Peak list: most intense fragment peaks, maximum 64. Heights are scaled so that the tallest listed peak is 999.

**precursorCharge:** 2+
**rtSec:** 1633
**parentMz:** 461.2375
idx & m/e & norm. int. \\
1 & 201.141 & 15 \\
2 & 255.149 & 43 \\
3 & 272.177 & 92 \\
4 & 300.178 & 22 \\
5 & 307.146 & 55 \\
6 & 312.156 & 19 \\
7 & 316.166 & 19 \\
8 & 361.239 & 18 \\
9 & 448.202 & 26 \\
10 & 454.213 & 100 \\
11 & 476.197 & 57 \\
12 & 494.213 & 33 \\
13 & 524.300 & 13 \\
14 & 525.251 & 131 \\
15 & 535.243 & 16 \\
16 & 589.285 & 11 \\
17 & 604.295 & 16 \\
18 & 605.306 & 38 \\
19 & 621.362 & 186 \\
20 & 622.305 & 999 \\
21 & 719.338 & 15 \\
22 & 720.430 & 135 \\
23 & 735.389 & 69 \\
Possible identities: {"WLPAFC(cam)K": "99%"}
Modifications: carbamidomethylation on C6 | Molecular formula: C45H64N10O9S | Calculated mass: 920.4578 Da | Error: +2.8 ppm
Fragment annotation: {"272.177": "a2+", "307.146": "y2+", "316.166": "int(PAF)", "454.213": "y3+", "476.197": "int(PAFC(cam))", "525.251": "y4+", "622.305": "y5+", "735.389": "y6+"}

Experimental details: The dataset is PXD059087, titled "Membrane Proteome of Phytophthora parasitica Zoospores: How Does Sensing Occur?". Origin (species): Phytophthora nicotianae. Experimental condition: material: zoospore flagella membrane fraction; time: zoospore stage; medium: V8 liquid medium, then 2% water agar for 7 days, zoospores released in water; extract: membrane-enriched (Mem-PER), SDS-PAGE gel band in-gel tryptic digest. Proteolysis: trypsin. Instrument = timsTOF Pro.